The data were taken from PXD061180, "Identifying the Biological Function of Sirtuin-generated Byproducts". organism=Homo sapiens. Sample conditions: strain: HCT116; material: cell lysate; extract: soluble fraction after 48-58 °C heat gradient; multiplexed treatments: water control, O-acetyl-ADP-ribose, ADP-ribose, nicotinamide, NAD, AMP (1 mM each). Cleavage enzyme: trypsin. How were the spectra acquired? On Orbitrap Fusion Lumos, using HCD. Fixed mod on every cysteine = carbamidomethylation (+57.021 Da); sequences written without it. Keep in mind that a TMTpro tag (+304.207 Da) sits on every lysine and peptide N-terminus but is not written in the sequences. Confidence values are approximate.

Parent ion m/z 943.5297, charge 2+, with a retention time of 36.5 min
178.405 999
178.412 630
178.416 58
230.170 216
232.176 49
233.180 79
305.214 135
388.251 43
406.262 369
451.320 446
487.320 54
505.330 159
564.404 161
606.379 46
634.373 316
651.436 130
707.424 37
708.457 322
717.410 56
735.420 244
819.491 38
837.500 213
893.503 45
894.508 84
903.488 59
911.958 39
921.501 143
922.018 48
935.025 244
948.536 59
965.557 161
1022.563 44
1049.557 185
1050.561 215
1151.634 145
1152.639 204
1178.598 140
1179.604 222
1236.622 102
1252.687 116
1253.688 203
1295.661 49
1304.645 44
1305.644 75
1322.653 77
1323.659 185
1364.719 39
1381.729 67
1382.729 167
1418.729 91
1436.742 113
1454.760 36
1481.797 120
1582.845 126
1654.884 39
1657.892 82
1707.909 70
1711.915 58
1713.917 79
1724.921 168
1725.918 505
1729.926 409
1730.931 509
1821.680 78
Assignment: TVETWQEGSLK (confidence 99%)
Modifications: only the fixed ones; Calculated mass: 1885.0442 Da; Explained intensity: 42%; Bonds covered: 10 of 10; Protein: Glutathione S-transferase P (GSTP1, P09211); Position in protein: 35-45; Species: Homo sapiens; Precursor neutral mass: 1885.045 Da
Peaks accounted for: 451.320 = y1 +K | 564.404 = y2 +L | 651.436 = y3 +S | 708.457 = y4 +G | 837.500 = y5 +E | 965.557 = y6 +Q | 1151.634 = y7 +W | 1252.687 = y8 +T | 1381.729 = y9 +E | 406.262 = b1 +T | 505.330 = b2 +V | 634.373 = b3 +E | 735.420 = b4 +T | 921.501 = b5 +W | 1049.557 = b6 +Q | 1178.598 = b7 +E | 1322.653 = b9 +GS | 819.491 = y5-H2O | 948.536 = y6-NH3 | 487.320 = b2-H2O | 717.410 = b4-H2O | 903.488 = b5-H2O | 1304.645 = b9-H2O | 606.379 = a3 | 707.424 = a4 | 893.503 = a5 | 305.214 = cleaved tag | 1050.561 = b6 isotope | 1152.639 = y7 isotope